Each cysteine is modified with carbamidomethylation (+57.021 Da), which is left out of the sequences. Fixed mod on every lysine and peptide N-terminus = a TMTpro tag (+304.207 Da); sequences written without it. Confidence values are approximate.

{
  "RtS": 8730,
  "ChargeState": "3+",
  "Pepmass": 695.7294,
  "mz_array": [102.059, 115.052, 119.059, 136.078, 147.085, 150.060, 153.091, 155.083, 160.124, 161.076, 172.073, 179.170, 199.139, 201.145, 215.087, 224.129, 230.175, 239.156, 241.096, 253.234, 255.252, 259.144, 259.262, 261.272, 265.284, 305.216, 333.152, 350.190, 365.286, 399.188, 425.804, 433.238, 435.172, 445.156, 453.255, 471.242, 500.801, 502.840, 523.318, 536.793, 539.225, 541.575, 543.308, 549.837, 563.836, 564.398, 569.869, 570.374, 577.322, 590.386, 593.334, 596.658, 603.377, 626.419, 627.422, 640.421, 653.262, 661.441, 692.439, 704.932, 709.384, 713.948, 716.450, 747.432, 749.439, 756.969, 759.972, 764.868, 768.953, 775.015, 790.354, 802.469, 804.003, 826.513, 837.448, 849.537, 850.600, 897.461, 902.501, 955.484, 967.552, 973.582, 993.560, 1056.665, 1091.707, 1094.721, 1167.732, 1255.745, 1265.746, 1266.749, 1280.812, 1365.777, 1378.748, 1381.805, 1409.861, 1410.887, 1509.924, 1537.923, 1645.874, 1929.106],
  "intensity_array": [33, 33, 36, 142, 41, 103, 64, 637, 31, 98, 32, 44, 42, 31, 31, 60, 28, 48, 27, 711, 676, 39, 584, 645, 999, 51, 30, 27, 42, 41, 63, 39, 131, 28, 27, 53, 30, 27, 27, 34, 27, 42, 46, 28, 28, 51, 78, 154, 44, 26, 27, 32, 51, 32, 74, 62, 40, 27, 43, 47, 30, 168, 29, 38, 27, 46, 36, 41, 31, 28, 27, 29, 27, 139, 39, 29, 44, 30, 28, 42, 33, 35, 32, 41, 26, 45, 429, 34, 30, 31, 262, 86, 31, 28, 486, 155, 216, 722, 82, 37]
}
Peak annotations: 150.060 -> y1 +M, 435.172 -> y4 +PGM, 850.600 -> b2 +LK, 425.804 -> b2(2+), 502.840 -> b4(2+) +PG, 1167.732 -> b5 +Y, 1280.812 -> b6 +L, 1409.861 -> b7 +E, 1537.923 -> b8 +Q, 1509.924 -> a8, 136.078 -> imm. Y, 305.216 -> cleaved tag
Candidate: LKPGYLEQLPGMM
Estimated probability: 0.99
Chemical formula: C83[13C]14H159N17[15N]4O24S2 | Monoisotopic mass: 2084.1659 Da | Precursor error: +0.2 ppm | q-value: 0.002 | Peptide ends: one end was not made by the enzyme

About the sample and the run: Species of origin: Cricetulus griseus. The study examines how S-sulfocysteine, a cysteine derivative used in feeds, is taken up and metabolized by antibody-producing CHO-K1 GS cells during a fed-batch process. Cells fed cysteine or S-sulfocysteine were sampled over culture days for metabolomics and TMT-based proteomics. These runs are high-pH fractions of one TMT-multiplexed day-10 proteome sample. The sample: run type: fraction series; strain: CHO-K1 GS; material: cells; extract: tryptic peptides, high pH reversed-phase fraction; fraction: fraction 4. Enzyme used for proteolysis: trypsin. Instrument: timsTOF Pro.